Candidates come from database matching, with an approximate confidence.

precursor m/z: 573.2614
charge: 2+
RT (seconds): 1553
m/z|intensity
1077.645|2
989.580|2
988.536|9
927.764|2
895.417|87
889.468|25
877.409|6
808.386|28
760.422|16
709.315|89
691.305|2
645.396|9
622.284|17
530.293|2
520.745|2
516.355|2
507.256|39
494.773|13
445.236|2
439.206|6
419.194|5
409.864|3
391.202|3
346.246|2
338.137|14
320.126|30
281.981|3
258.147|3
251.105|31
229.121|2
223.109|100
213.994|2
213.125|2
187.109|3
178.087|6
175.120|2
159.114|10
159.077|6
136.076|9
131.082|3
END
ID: SYSVSDGSTSR (confidence 99%)
Modifications: none; Formula: C45H72N14O21; Calculated mass: 1144.4996 Da; Bonds covered: 6 of 10; Source protein: Chromodomain-helicase-DNA-binding protein 4 (CHD4, Q14839); Order taken from the database: S1-Y2, G7-S10
What each peak is: y1 (175.120); y5 (507.256); y6 (622.284); y7 (709.315); y8 (808.386); y9 (895.417); b2 (251.105); b3 (338.137); y7-H2O (691.305); y9-H2O (877.409); y9-H2O 2+ (439.206); y10-H2O 2+ (520.745); b3-H2O (320.126); b4-H2O (419.194); a2 (223.109); internal-SV-CO (159.114); internal-SV (187.109); immonium Y (136.076)

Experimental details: Origin (species): Homo sapiens. Precursors were fragmented using HCD.